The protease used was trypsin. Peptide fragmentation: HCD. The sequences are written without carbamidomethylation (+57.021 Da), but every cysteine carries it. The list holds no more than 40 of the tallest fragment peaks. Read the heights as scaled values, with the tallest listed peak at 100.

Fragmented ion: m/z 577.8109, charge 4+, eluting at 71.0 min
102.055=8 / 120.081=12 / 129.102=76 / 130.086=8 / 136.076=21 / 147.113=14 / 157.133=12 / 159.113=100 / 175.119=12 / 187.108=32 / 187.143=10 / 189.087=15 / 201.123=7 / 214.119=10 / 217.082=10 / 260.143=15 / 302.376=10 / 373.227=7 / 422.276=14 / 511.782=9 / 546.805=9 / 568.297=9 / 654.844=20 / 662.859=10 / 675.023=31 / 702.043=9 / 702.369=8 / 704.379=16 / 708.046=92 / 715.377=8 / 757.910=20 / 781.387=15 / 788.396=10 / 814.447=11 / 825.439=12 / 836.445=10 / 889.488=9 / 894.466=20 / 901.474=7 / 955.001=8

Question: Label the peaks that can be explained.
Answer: y1 +K (147.113), y3 +FK (422.276), y7 (836.445), y9++ +KQ (546.805), y11++ +TD (654.844), y12++ +V (704.379), y14++ +EI (825.439), y15++ +K (889.488), y16++ +M (955.001), y17+++ +N (675.023), y18+++ +V (708.046), b2 +SV (187.108), b7 (788.396), b8 +I (901.474), y1-H2O (129.102), y1-NH3 (130.086), a2 (159.113), internal-TD-CO (189.087), internal-VT (201.123), internal-VN (214.119), internal-TD (217.082), internal-MK (260.143), immonium E (102.055), immonium F (120.081)

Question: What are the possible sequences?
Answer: {"SVVNMKEIVTDKQDALDFKK": "secure, 99%"}

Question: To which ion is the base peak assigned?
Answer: The annotation at m/z 159.113 is a2, which stands for the first 2 residues (SV), charge 1+, minus CO.

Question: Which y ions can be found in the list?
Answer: y1, y3, y7, y9, y11, y12, y14, y15, y16, y17 and y18.